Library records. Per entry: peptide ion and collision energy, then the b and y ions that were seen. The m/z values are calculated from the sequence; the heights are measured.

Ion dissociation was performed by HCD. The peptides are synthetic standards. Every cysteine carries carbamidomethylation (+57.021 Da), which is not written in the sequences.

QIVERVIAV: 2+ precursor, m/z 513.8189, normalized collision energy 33
909.552;4% [b8]  898.572;8% [y8]  838.515;5% [b7]  785.488;100% [y7]  725.430;5% [b6]
686.420;32% [y6]  626.362;3% [b5]  557.377;10% [y5]  455.279;10% [b8²⁺]  419.761;1% [b7²⁺]
363.219;2% [b6²⁺]  341.218;2% [b3]  313.685;1% [b5²⁺]  302.207;1% [y3]  242.150;7% [b2]
189.123;23% [y2]  118.086;17% [y1]

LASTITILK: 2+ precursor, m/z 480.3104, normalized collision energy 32
846.529;39% [y8]  775.492;100% [y7]  688.460;15% [y6]  587.413;12% [y5]  587.340;2% [b6]
474.329;17% [y4]  373.281;8% [y3]  272.160;5% [b3]  260.197;12% [y2]  185.128;59% [b2]
147.113;17% [y1]

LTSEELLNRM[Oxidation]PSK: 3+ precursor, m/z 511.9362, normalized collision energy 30
861.461;5% [y7]  748.377;5% [y6]  710.859;69% [y12²⁺]  660.335;100% [y11²⁺]  616.819;9% [y10²⁺]
560.256;2% [b5]  552.298;11% [y9²⁺]  487.776;4% [y8²⁺]  478.233;3% [y4]  431.234;3% [y7²⁺]
331.198;7% [y3]  215.139;17% [b2]  147.113;7% [y1]

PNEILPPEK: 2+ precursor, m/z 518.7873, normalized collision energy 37
939.515;6% [y8]  825.472;5% [y7]  696.429;3% [y6]  664.366;2% [b6]  583.345;12% [y5]
567.314;7% [b5]  470.261;100% [y4]  454.230;12% [b4]  373.208;21% [y3]  341.146;25% [b3]
276.155;3% [y2]  212.103;20% [b2]  147.113;6% [y1]

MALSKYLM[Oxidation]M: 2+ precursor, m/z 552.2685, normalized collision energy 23
972.489;43% [y8]  954.479;16% [b8]  901.452;100% [y7]  807.443;18% [b7]  788.368;68% [y6]
701.336;13% [y5]  694.359;5% [b6]  573.241;5% [y4]  531.296;3% [b5]  486.748;4% [y8²⁺]
477.743;27% [b8²⁺]  451.230;18% [y7²⁺]  410.178;4% [y3]  404.225;1% [b7²⁺]  403.201;6% [b4]
316.169;22% [b3]  297.094;21% [y2]  203.085;80% [b2]  150.058;14% [y1]

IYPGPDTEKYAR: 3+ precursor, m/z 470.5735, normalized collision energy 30
1036.506;12% [y9]  979.484;7% [y8]  882.432;6% [y7]  767.405;11% [y6]  666.357;5% [y5]
648.815;3% [y11²⁺]  567.283;100% [y10²⁺]  537.314;6% [y4]  518.757;50% [y9²⁺]  490.246;37% [y8²⁺]
441.719;2% [y7²⁺]  409.219;7% [y3]  384.206;5% [y6²⁺]  277.155;9% [b2]  269.161;1% [y4²⁺]
246.156;2% [y2]  175.119;3% [y1]

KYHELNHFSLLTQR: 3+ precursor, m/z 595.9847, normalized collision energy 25
922.453;9% [b7]  864.494;35% [y7]  829.426;54% [y13²⁺]  806.418;2% [b13²⁺]  785.394;6% [b6]
747.894;69% [y12²⁺]  742.388;2% [b12²⁺]  717.425;100% [y6]  691.864;10% [b11²⁺]  679.365;21% [y11²⁺]
671.351;5% [b5]  635.322;15% [b10²⁺]  630.393;24% [y5]  614.844;10% [y10²⁺]  578.780;27% [b9²⁺]
558.301;5% [y9²⁺]  535.264;64% [b8²⁺]  517.309;23% [y4]  501.280;14% [y8²⁺]  461.730;46% [b7²⁺]
432.751;6% [y7²⁺]  429.224;7% [b3]  404.225;16% [y3]  303.178;2% [y2]  292.166;14% [b2]
175.119;5% [y1]

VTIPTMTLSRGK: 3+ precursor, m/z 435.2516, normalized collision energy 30
990.540;22% [y9]  893.487;28% [y8]  792.440;29% [y7]  661.399;30% [y6]  602.840;2% [y11²⁺]
560.352;13% [y5]  552.316;15% [y10²⁺]  495.774;100% [y9²⁺]  447.267;16% [y4]  396.723;5% [y7²⁺]
360.235;2% [y3]  204.134;1% [y2]  201.123;20% [b2]  147.113;3% [y1]

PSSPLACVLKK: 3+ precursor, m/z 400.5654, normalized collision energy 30
928.565;12% [y8]  831.512;20% [y7]  718.428;67% [y6]  647.391;67% [y5]  553.298;21% [b6]
551.818;12% [y10²⁺]  508.302;24% [y9²⁺]  487.360;34% [y4]  482.261;46% [b5]  464.786;100% [y8²⁺]
388.292;37% [y3]  369.177;34% [b4]  359.718;13% [y6²⁺]  324.199;25% [y5²⁺]  275.208;36% [y2]
272.124;25% [b3]  185.092;26% [b2]  147.113;55% [y1]